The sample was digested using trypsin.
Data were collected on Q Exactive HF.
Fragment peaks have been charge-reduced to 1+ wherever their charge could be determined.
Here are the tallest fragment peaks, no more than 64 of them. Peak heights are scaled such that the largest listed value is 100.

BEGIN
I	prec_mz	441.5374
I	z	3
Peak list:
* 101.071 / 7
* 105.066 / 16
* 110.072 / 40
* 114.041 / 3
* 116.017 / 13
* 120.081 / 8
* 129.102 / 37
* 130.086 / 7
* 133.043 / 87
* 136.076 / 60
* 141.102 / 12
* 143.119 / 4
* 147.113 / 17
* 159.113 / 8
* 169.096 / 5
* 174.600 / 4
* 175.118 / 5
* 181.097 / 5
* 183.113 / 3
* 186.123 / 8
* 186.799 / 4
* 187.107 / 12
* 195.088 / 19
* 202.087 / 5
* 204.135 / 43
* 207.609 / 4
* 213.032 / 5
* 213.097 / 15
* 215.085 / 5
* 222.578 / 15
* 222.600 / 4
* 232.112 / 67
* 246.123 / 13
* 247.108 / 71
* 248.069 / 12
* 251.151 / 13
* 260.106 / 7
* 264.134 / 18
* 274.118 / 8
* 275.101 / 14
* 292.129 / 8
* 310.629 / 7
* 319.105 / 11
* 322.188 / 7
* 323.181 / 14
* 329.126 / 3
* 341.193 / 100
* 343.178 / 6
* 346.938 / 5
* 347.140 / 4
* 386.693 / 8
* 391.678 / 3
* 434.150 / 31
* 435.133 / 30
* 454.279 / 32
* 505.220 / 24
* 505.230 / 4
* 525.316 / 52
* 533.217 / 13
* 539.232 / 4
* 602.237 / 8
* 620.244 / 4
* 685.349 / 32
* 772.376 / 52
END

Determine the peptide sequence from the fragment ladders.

Charge 3+ and m/z 441.5374 put the neutral mass of the precursor at 1321.590 Da.

y series, read from the C-terminus, starting from water plus a proton (19.018):
y1 147.113: +128.095 = K
y2 204.135: +57.022 = G
y3 341.193: +137.058 = H
y4 454.279: +113.086 = L/I
y5 525.316: +71.037 = A
y6 685.349: +160.033 = C(+57.02)
y7 772.376: +87.027 = S
Going from the last y ion to the whole peptide (MH+): 550.22 = an open gap

Sequence with mass gaps: {550.22}SC[Carbamidomethyl]ALHGK. L = Leu or Ile.

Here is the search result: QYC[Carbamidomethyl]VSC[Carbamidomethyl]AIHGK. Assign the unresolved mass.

550.22: QYC[Carbamidomethyl]V, 550.221 by calculation
Whole peptide: calculated 1321.591 Da, measured 1321.590.

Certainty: almost certain
Peak assignments:
101.071 → a1
110.072 → imm H
129.102 → y1-18
130.086 → y1-17
133.043 → imm C(cam)
136.076 → imm Y
147.113 → y1
186.123 → y2-18
187.107 → y2-17
195.088 → int HG
204.135 → y2
232.112 → int C[Carbamidomethyl]V-28
248.069 → int SC[Carbamidomethyl]
251.151 → int IH
260.106 → int C[Carbamidomethyl]V
264.134 → a2
274.118 → b2-18
275.101 → b2-17
292.129 → b2
319.105 → int SC[Carbamidomethyl]A
322.188 → int AIH
323.181 → y3-18
329.126 → int C[Carbamidomethyl]VS-18
341.193 → y3
343.178 → y6^2
347.140 → int C[Carbamidomethyl]VS
386.693 → y7^2
434.150 → b3-18
435.133 → b3-17
454.279 → y4
525.316 → y5
533.217 → b4-18
620.244 → b5-18
685.349 → y6
772.376 → y7